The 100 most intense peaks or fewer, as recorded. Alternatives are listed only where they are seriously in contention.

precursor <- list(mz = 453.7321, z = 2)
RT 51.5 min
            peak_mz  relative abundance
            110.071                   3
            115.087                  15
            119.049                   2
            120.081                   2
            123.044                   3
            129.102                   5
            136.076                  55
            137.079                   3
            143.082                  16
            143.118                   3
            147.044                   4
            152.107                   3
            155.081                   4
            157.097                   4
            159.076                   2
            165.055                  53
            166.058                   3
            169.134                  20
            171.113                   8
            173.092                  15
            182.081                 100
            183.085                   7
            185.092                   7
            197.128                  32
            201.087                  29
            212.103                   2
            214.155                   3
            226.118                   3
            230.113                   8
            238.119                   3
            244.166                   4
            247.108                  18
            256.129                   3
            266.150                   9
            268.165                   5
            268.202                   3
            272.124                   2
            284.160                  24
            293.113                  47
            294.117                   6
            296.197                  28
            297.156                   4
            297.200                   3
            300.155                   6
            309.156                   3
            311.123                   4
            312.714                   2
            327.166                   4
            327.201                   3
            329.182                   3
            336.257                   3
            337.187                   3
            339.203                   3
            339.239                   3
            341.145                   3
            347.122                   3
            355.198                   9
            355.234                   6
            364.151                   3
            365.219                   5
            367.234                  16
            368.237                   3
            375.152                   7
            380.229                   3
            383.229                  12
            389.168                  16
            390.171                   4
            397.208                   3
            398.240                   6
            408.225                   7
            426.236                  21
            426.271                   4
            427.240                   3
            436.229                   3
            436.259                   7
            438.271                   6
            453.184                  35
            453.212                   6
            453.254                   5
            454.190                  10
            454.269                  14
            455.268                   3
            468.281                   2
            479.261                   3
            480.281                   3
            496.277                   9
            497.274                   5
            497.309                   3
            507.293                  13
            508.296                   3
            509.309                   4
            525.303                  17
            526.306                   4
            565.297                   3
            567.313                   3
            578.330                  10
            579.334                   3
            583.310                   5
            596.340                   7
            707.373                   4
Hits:
1) AASPVVAEY, 99%
Formula: C41H63N9O14; Precursor mass error: +0.2 ppm; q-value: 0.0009; Source protein: Lck-interacting transmembrane adapter 1 (LIME1, Q9H400); Location: 159-167; Protein's organism: Homo sapiens
Peak assignments:
* 115.087 = a2
* 136.076 = imm(Y)
* 137.079 = imm(Y) isotope
* 143.082 = b2
* 143.118 = int VA-CO
* 157.097 = int SP-CO
* 159.076 = int AS
* 169.134 = int PV-CO
* 171.113 = int VA
* 173.092 = int AE-CO
* 182.081 = y1
* 183.085 = y1 isotope
* 185.092 = int SP
* 197.128 = int PV
* 201.087 = int AE
* 212.103 = b3-H2O
* 230.113 = b3
* 238.119 = int ASP-H2O
* 256.129 = int ASP
* 266.150 = int SPV-H2O
* 284.160 = int SPV
* 293.113 = y2-H2O
* 294.117 = y2-H2O isotope
* 296.197 = int PVV
* 297.200 = int PVV isotope
* 300.155 = int VAE
* 309.156 = b4-H2O
* 311.123 = y2
* 327.166 = b4
* 355.198 = int ASPV
* 364.151 = y3-H2O
* 367.234 = int PVVA
* 368.237 = int PVVA isotope
* 383.229 = int SPVV
* 398.240 = a5
* 408.225 = b5-H2O
* 426.236 = b5
* 427.240 = b5 isotope
* 496.277 = int PVVAE
* 497.309 = a6
* 507.293 = b6-H2O
* 508.296 = b6-H2O isotope
* 525.303 = b6
* 526.306 = b6 isotope
* 578.330 = b7-H2O
* 579.334 = b7-H2O isotope
* 596.340 = b7
* 707.373 = b8-H2O

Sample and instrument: Material from Homo sapiens was analysed. Sample conditions: extract: HLA-I bound peptides (immunoprecipitation). Protease treatment was omitted before the peptides were measured. Which instrument and fragmentation? Orbitrap Fusion Lumos and HCD.